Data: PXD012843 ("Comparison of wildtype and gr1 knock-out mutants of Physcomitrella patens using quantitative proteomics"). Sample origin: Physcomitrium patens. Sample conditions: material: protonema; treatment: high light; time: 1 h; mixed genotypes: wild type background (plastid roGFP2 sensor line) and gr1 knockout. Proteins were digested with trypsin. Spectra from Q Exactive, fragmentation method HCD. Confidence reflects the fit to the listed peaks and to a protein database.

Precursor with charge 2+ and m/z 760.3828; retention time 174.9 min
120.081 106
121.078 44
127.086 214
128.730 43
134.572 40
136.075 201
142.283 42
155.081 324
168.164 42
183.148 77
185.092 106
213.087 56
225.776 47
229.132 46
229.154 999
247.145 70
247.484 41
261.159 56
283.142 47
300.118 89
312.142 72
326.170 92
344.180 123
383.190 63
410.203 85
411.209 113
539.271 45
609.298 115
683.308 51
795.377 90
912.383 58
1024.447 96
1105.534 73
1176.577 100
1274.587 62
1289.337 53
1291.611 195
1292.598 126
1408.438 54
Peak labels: y2 +PL 229.154, y3 +D 344.180, b2 +GP 155.081, b4 +LD 383.190, b6 +NW 683.308, b10 1105.534, b11 +A 1176.577, b12 +D 1291.611, y3-H2O 326.170, b12-NH3 1274.587, a2 127.086, int. DP-CO 185.092, int. DP 213.087
Matches:
1. GPLDNWATHLADPL (prob. 90%)
PTMs: none
Chemical formula: C69H102N18O21
Error: +2.9 ppm
Intensity explained: 56%
Backbone bonds with an ion: 6 of 13
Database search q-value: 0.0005
Precursor neutral mass: 1518.751 Da
Cleavage: one end was not made by the enzyme
Order taken from the database: G1-P2, L3-D4, N5-W6, A7-L10, P13-L14